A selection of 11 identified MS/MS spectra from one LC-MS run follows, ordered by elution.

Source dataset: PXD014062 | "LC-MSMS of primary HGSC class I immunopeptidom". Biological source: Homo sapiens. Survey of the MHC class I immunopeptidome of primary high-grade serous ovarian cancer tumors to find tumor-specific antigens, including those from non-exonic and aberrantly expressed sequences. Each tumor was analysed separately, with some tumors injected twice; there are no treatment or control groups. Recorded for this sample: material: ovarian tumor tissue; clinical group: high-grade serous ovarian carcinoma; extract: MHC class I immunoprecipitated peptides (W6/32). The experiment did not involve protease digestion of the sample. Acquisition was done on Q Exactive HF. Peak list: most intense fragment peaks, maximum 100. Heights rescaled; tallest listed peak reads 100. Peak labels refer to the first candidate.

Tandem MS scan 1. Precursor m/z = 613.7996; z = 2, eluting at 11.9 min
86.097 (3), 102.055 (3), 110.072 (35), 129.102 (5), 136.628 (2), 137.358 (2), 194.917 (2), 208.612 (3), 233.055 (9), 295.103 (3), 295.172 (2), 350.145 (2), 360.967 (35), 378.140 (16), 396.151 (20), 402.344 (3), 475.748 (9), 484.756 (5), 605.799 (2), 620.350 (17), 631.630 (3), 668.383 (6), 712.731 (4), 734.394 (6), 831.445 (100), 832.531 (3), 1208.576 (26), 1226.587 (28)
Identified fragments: 102.055 -> a(1), 110.072 -> immonium H, 378.140 -> b(3)-H2O, 396.151 -> b(3), 484.756 -> y(8)^2+, 620.350 -> y(5), 734.394 -> y(6), 831.445 -> y(7), 1226.587 -> prec
Likeliest peptide: EEHPNPGKRY [fairly confident]

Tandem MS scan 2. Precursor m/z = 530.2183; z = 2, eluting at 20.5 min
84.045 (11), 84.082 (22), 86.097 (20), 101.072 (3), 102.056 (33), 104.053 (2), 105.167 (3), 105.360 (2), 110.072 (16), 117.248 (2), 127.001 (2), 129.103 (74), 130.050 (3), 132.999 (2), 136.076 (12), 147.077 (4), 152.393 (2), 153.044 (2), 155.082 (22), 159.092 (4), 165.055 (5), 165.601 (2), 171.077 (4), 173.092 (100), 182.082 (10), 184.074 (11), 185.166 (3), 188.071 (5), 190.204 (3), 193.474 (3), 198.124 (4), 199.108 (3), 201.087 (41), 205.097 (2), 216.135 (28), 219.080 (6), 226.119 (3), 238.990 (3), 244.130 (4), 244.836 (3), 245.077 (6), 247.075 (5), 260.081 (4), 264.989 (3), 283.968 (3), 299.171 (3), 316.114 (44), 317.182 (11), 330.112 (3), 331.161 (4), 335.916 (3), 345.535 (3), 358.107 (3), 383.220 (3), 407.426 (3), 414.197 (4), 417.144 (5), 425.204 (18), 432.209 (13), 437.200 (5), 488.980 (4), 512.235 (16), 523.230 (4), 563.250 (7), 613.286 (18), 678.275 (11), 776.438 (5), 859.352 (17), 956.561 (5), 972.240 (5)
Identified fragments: 84.045 -> immonium E-H2O, 84.082 -> immonium K-NH3, 102.056 -> immonium E, 104.053 -> immonium M, 136.076 -> immonium Y, 173.092 -> a(2), 182.082 -> y(1), 201.087 -> b(2), 299.171 -> int TSK-H2O, 316.114 -> b(3), 317.182 -> int TSK, 331.161 -> int SKD, 425.204 -> y(3), 432.209 -> int TSKD, 512.235 -> y(4), 613.286 -> y(5), 859.352 -> y(7)
Likeliest peptide: AEDMTSKDY [confident]

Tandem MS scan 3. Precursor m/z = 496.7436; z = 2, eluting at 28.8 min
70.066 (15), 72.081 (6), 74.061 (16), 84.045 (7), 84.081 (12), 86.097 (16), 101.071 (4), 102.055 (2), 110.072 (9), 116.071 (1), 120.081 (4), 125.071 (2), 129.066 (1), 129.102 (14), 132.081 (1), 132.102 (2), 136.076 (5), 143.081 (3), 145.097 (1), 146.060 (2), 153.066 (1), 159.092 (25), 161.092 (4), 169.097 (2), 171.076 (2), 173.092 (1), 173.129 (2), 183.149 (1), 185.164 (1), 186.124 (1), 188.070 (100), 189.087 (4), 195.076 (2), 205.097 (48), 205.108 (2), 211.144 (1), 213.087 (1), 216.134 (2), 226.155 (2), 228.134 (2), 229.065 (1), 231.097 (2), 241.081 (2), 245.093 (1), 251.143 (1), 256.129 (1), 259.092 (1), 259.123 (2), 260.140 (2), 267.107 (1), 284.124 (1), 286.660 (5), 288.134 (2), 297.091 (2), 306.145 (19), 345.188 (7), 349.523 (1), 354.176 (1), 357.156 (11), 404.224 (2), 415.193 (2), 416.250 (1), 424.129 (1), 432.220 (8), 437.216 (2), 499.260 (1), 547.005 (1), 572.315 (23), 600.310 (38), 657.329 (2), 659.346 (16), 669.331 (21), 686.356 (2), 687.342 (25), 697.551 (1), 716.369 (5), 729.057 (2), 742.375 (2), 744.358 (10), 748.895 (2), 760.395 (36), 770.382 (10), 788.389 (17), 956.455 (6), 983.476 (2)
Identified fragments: 70.066 -> immonium P, 74.061 -> immonium T, 159.092 -> immonium W, 161.092 -> a(2), 171.076 -> b(2)-H2O, 189.087 -> b(2), 205.097 -> y(1), 256.129 -> int SPA, 288.134 -> y(2)-H2O, 306.145 -> y(2), 345.188 -> b(3), 404.224 -> a(4), 415.193 -> b(4)-NH3, 432.220 -> b(4), 572.315 -> a(6), 600.310 -> b(6), 659.346 -> a(7), 669.331 -> b(7)-H2O, 687.342 -> b(7), 760.395 -> a(8), 770.382 -> b(8)-H2O, 788.389 -> b(8)
Likeliest peptide: STRSPASTW [confident]

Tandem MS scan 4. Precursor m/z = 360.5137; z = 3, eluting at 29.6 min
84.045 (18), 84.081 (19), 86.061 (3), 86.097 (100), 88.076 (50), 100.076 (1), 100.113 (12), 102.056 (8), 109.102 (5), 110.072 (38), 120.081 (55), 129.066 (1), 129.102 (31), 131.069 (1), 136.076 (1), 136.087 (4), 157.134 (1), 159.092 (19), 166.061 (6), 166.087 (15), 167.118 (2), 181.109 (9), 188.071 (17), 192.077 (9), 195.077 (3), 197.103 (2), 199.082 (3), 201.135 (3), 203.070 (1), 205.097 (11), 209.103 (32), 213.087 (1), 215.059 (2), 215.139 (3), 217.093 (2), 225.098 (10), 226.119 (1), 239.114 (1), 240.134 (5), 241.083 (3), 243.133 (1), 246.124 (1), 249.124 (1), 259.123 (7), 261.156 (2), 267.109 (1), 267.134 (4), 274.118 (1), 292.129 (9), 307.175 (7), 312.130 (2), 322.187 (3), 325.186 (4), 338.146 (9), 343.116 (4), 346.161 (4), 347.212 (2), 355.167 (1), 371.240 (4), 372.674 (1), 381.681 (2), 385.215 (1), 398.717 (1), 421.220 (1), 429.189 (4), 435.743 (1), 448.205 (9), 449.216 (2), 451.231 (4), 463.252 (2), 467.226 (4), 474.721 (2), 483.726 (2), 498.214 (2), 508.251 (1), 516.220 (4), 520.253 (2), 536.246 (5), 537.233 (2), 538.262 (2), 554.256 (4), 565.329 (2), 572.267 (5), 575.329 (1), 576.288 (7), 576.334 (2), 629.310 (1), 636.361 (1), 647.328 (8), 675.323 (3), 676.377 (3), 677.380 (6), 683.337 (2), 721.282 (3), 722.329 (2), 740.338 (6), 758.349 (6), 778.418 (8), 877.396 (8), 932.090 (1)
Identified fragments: 84.045 -> immonium E-H2O, 86.097 -> immonium L/I, 102.056 -> immonium E, 110.072 -> immonium H, 157.134 -> a(2), 159.092 -> immonium W, 167.118 -> b(2)-H2O, 205.097 -> y(1), 226.119 -> b(4)^2+, 274.118 -> y(2)-H2O, 292.129 -> y(2), 312.130 -> int SHS, 322.187 -> b(3), 338.146 -> int AHE, 429.189 -> y(3), 448.205 -> y(7)^2+, 451.231 -> b(4), 467.226 -> int HEIS, 474.721 -> y(8)-H2O^2+, 483.726 -> y(8)^2+, 498.214 -> y(4)-H2O, 516.220 -> y(4), 629.310 -> y(5), 740.338 -> y(6)-H2O, 758.349 -> y(6), 877.396 -> y(7)-H2O
Likeliest peptide: IAHEISHSW [confident]

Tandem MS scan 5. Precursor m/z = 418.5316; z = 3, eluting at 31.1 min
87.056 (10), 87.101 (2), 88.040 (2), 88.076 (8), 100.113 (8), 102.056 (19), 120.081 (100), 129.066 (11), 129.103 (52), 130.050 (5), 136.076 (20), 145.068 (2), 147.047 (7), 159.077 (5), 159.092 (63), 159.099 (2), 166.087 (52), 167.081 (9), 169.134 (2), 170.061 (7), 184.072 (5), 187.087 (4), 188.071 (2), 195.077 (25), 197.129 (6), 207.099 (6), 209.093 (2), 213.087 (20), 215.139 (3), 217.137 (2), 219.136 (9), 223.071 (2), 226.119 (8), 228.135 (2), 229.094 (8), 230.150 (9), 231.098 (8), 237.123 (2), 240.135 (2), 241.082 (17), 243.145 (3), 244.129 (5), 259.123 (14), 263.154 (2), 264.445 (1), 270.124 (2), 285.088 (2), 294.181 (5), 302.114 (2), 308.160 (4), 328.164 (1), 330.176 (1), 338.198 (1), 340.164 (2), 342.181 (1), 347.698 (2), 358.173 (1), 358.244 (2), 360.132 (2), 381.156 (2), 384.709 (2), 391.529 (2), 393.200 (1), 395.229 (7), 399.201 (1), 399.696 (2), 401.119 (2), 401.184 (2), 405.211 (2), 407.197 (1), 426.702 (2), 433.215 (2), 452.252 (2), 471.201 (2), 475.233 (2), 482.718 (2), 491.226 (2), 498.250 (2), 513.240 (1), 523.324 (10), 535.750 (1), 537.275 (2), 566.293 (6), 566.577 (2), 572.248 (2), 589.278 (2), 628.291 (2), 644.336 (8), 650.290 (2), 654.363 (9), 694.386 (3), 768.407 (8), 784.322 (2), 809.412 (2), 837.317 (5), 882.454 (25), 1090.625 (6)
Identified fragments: 87.056 -> immonium N, 88.040 -> immonium D, 102.056 -> a(1), 120.081 -> immonium F, 159.092 -> immonium W, 166.087 -> y(1), 231.098 -> a(2), 237.123 -> y(2), 241.082 -> b(2)-H2O, 330.176 -> int NKS, 347.698 -> y(6)^2+, 358.173 -> int DKN, 405.211 -> y(7)^2+, 452.252 -> y(4), 498.250 -> y(8)^2+, 535.750 -> b(9)-H2O^2+, 566.293 -> y(5), 694.386 -> y(6), 784.322 -> b(6)-H2O, 809.412 -> y(7)
Likeliest peptide: EEWDKNKSAF [confident]

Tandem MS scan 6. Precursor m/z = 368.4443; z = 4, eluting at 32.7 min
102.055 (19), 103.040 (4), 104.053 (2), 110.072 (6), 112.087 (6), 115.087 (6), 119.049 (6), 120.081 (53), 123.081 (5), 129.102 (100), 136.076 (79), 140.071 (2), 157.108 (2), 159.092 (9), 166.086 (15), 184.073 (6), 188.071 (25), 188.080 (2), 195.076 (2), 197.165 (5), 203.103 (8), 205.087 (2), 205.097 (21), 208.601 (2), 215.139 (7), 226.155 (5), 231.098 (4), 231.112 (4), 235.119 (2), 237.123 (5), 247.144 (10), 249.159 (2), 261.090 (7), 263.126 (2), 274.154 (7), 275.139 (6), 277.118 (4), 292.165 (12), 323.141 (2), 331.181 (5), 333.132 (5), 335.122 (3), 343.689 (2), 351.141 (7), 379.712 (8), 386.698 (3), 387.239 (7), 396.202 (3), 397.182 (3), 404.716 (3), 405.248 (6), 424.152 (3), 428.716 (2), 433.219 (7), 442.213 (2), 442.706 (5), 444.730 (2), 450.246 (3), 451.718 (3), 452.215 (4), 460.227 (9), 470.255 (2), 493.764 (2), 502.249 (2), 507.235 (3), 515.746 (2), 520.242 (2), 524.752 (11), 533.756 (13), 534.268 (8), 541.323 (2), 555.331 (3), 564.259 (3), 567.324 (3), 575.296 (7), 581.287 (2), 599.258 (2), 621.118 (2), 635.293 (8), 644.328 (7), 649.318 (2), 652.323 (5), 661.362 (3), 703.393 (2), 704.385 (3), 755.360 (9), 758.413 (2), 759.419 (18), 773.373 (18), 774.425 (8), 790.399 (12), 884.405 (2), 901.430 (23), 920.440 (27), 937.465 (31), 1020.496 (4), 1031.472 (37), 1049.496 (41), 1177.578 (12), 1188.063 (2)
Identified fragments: 102.055 -> immonium E, 104.053 -> immonium M, 112.087 -> immonium R-NH3, 120.081 -> immonium F, 136.076 -> immonium Y, 166.086 -> y(1), 274.154 -> b(2)-H2O, 275.139 -> b(2)-NH3, 277.118 -> y(2)-NH3, 292.165 -> b(2), 387.239 -> b(3)-H2O, 396.202 -> y(6)-NH3^2+, 404.716 -> y(6)^2+, 405.248 -> b(3), 433.219 -> y(3)-NH3, 450.246 -> y(3), 460.227 -> y(7)-H2O^2+, 524.752 -> y(8)-H2O^2+, 533.756 -> y(8)^2+, 564.259 -> y(4)-NH3, 581.287 -> y(4), 635.293 -> y(5)-NH3, 644.328 -> b(10)-H2O^2+, 652.323 -> y(5), 920.440 -> y(7)-NH3, 937.465 -> y(7)
Likeliest peptide: KYLEERAMRQF [confident]

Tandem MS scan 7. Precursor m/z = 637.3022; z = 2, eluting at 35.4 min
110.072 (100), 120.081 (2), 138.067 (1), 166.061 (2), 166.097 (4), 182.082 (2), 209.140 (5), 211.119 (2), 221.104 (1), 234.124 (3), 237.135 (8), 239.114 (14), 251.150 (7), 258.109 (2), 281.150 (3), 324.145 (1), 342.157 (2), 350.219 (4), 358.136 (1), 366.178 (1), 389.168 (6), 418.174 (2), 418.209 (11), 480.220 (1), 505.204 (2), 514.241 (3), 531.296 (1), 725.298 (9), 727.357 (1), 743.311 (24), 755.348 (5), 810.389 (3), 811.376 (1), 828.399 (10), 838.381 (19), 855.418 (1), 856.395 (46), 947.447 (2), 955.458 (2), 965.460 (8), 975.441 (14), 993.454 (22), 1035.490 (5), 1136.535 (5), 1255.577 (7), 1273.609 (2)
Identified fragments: 110.072 -> immonium H, 120.081 -> immonium F, 182.082 -> y(1), 209.140 -> int HV-CO, 211.119 -> a(2), 221.104 -> b(2)-H2O, 237.135 -> int HV, 239.114 -> b(2), 251.150 -> int IH, 281.150 -> y(2), 350.219 -> int IHV, 358.136 -> int QND, 366.178 -> int DIH, 418.209 -> y(3), 480.220 -> int NDIH, 505.204 -> int FQND, 514.241 -> b(4), 531.296 -> y(4), 725.298 -> b(6)-H2O, 743.311 -> b(6), 828.399 -> a(7), 838.381 -> b(7)-H2O, 856.395 -> b(7), 965.460 -> a(8), 975.441 -> b(8)-H2O, 993.454 -> b(8), 1035.490 -> y(8), 1136.535 -> y(9)
Likeliest peptide: HTFQNDIHVY [confident]

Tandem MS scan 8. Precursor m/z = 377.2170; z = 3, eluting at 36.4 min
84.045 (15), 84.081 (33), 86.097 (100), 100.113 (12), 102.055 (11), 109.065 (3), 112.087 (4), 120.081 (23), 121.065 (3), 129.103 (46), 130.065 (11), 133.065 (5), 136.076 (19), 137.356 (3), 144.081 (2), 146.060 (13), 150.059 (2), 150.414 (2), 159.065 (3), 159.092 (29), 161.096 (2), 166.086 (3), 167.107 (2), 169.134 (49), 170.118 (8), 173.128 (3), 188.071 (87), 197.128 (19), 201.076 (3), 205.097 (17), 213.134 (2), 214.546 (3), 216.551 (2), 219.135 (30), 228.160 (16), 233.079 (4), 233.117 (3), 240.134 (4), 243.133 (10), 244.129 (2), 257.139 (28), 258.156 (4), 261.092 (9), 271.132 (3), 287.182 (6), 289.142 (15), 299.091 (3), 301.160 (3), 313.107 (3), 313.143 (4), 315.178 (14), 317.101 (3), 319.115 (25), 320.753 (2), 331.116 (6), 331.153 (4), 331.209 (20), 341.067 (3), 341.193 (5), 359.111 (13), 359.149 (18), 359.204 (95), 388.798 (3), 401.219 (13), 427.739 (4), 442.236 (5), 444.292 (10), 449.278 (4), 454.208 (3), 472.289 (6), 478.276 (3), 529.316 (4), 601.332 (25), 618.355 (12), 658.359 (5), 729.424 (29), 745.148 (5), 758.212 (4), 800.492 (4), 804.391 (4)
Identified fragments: 84.045 -> immonium E-H2O, 84.081 -> immonium K-NH3, 86.097 -> immonium L/I, 102.055 -> immonium E, 112.087 -> immonium R-NH3, 159.092 -> immonium W, 205.097 -> y(1), 258.156 -> b(2), 331.209 -> a(3), 341.193 -> b(3)-H2O, 359.204 -> b(3), 401.219 -> y(3), 427.739 -> y(7)-H2O^2+, 444.292 -> a(4), 472.289 -> b(4), 529.316 -> y(4), 601.332 -> b(5), 658.359 -> y(5), 729.424 -> b(6)
Likeliest peptide: RTTIEKPVW [confident]

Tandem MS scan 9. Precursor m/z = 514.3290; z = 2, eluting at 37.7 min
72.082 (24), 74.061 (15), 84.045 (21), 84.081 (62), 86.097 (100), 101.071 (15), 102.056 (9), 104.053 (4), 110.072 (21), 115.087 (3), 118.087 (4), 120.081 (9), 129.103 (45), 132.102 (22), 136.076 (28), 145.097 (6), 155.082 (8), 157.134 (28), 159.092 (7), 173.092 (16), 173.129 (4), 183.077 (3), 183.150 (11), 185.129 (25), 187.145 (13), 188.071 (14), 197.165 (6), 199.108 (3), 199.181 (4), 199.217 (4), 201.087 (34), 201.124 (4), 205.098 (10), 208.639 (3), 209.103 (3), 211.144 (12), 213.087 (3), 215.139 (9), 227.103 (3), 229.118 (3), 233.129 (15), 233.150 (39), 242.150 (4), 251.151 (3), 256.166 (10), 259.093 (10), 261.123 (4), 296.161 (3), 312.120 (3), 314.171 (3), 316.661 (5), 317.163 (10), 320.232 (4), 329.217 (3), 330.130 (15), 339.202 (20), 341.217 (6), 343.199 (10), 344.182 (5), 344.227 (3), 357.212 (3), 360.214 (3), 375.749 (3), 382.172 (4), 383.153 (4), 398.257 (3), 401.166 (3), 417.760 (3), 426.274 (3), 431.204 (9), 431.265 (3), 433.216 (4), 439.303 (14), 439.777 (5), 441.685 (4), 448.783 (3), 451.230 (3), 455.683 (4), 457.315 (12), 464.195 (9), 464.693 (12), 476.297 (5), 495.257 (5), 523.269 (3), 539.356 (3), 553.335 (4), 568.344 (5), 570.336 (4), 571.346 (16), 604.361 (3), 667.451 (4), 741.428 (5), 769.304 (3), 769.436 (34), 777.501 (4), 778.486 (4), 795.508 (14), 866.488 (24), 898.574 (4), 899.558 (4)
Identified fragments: 74.061 -> immonium T, 84.045 -> immonium Q-NH3, 84.081 -> immonium K-NH3, 86.097 -> immonium L/I, 101.071 -> immonium Q, 132.102 -> y(1), 199.108 -> b(2)-NH3, 215.139 -> y(2)-H2O, 233.150 -> y(2), 329.217 -> int SKL, 339.202 -> int PLQ, 343.199 -> y(3)-H2O, 344.182 -> y(3)-NH3, 344.227 -> b(3), 398.257 -> b(7)^2+, 426.274 -> int SKLP, 439.303 -> b(4)-H2O, 439.777 -> b(8)-H2O^2+, 448.783 -> b(8)^2+, 457.315 -> b(4), 553.335 -> y(5)-H2O, 571.346 -> y(5), 667.451 -> b(6), 777.501 -> b(7)-H2O, 778.486 -> b(7)-NH3, 795.508 -> b(7), 899.558 -> y(8)
Likeliest peptide: KSKLPLQTI [confident]

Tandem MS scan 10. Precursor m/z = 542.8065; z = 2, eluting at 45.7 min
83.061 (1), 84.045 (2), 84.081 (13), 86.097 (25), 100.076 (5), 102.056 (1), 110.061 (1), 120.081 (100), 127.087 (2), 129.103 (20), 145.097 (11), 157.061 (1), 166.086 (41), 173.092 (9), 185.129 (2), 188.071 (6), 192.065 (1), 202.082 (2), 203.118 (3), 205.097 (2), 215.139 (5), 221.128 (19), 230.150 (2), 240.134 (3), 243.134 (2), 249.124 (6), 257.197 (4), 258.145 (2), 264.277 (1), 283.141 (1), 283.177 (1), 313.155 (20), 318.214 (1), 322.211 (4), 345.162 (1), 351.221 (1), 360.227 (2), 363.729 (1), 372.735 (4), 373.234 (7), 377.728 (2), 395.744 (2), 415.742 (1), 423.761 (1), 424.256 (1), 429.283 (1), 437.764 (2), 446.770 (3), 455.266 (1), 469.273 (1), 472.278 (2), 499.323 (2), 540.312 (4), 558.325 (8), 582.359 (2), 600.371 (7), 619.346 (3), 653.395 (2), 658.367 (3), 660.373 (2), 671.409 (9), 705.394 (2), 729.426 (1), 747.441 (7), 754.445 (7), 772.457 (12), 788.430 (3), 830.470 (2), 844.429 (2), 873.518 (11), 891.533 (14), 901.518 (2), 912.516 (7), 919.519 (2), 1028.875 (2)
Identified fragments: 84.045 -> immonium E-H2O, 84.081 -> immonium K-NH3, 86.097 -> immonium L/I, 102.056 -> immonium E, 120.081 -> immonium F, 145.097 -> a(2), 166.086 -> y(1), 173.092 -> b(2), 215.139 -> int IT, 221.128 -> int TF-CO, 230.150 -> int TK, 240.134 -> int KE-H2O, 243.134 -> int EI, 249.124 -> int TF, 257.197 -> int KK, 258.145 -> int KE, 283.177 -> b(3)-H2O, 313.155 -> y(2), 377.728 -> b(7)-H2O^2+, 429.283 -> b(4), 472.278 -> int KEIT, 499.323 -> int KKEI, 540.312 -> b(5)-H2O, 558.325 -> b(5), 653.395 -> b(6)-H2O, 671.409 -> b(6), 754.445 -> b(7)-H2O, 772.457 -> b(7), 891.533 -> a(8), 901.518 -> b(8)-H2O, 912.516 -> y(7), 919.519 -> b(8)
Likeliest peptide: ATKKEITFF [confident]

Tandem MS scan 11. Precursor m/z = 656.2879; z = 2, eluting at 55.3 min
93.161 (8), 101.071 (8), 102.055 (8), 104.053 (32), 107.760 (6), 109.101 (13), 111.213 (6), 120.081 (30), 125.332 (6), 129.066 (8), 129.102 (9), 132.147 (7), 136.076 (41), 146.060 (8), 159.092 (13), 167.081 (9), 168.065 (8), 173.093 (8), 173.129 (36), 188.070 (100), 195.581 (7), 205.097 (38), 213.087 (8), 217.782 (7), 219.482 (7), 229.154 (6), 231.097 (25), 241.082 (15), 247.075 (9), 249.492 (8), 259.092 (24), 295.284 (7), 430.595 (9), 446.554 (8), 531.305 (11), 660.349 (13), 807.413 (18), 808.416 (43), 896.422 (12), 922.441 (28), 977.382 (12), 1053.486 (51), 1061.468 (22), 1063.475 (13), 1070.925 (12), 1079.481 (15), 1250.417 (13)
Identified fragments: 102.055 -> a(1), 104.053 -> immonium M, 120.081 -> immonium F, 159.092 -> immonium W, 205.097 -> y(1), 231.097 -> a(2), 241.082 -> b(2)-H2O, 259.092 -> b(2), 531.305 -> y(4), 660.349 -> y(5), 807.413 -> y(6), 922.441 -> y(7), 1053.486 -> y(8)
Likeliest peptide: EEMDFERGIW [confident]